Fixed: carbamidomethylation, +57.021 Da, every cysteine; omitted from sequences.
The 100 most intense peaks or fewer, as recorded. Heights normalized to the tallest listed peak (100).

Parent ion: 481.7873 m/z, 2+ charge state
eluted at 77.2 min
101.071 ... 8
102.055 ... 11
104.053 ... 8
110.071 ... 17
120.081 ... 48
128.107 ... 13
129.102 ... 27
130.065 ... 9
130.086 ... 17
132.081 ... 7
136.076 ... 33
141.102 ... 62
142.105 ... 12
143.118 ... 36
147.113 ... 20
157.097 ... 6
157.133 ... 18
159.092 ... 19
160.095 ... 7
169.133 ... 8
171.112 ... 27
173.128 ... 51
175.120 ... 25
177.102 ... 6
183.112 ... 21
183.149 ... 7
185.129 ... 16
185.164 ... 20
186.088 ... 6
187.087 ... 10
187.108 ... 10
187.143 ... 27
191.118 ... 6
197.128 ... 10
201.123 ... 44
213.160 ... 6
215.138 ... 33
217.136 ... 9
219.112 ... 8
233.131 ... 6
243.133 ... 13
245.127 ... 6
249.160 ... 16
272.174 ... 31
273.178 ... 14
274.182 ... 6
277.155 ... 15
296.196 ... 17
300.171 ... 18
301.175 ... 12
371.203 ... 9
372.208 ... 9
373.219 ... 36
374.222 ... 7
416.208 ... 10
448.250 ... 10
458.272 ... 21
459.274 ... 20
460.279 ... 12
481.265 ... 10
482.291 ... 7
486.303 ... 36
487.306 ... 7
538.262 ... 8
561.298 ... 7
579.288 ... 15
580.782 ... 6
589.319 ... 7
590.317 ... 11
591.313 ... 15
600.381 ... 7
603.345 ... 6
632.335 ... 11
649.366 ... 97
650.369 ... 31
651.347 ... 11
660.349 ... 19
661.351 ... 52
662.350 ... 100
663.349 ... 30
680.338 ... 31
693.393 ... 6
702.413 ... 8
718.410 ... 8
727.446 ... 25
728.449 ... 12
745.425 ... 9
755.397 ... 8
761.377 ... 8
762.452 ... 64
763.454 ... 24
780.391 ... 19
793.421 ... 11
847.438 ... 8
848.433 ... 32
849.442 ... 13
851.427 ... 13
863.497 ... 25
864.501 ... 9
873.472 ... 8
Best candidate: VTIYLPTR
ID confidence: firm
Next best: nothing close
Modifications: none; Chemical formula: C45H75N11O12; Theoretical neutral mass: 961.5597 Da; Bonds covered: 6 of 7; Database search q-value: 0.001; Order taken from the database: P6-T7
Fragment matches:
y5+: 649.366
y6+: 762.452
a2+: 173.128
b2+: 201.123
y4+: 486.303
y3+: 373.219
imm(Y): 136.076
y5+ M+1: 650.369
y1+: 175.120
y7+: 863.497
y6+ M+1: 763.454
b2-H2O+: 183.112
b3-H2O+: 296.196
y5-NH3+: 632.335
y7+ M+1: 864.501
y6-NH3+: 745.425
y3+ M+1: 374.222
y4+ M+1: 487.306
Likely co-fragmented peptide: GLLTMVSSR, charge 2, m/z 482.27; its peaks: b2+ 171.112, y4+ 448.250, y5+ 579.288, y6+ 680.338, y7+ 793.421

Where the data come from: Digestion of the proteins employed trypsin. Setup: Orbitrap Exploris 480, HCD.